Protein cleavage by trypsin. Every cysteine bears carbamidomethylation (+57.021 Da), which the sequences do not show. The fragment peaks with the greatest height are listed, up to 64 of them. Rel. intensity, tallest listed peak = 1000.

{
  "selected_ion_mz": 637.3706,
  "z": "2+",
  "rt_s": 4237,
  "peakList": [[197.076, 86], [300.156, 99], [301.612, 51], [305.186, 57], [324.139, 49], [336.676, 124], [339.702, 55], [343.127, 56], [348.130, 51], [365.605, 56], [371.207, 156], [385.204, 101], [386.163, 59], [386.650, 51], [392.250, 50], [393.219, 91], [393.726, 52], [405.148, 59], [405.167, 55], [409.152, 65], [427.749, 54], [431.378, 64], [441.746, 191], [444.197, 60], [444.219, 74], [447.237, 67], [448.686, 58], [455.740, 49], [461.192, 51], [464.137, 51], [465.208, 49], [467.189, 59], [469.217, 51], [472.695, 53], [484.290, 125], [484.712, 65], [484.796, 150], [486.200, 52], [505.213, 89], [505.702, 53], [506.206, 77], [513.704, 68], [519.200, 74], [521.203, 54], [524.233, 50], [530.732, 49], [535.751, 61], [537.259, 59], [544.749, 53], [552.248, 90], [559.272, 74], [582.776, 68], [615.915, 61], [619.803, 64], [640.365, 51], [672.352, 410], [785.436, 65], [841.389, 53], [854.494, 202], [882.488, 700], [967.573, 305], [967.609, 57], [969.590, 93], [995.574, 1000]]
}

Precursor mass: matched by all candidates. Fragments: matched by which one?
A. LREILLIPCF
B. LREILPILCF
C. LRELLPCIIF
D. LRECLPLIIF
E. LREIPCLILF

The answer is D, LRECLPLIIF. Matches among the b and y ions: 0 for A, 0 for B, 4 for C, 8 for D and 6 for E.

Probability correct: 0.95
Fragment annotation: 392.250 -> y3 | 559.272 -> b4 | 672.352 -> b5 | 336.676 -> b5++ | 385.204 -> b6++ | 882.488 -> b7 | 441.746 -> b7++ | 995.574 -> b8 | 854.494 -> a7 | 967.573 -> a8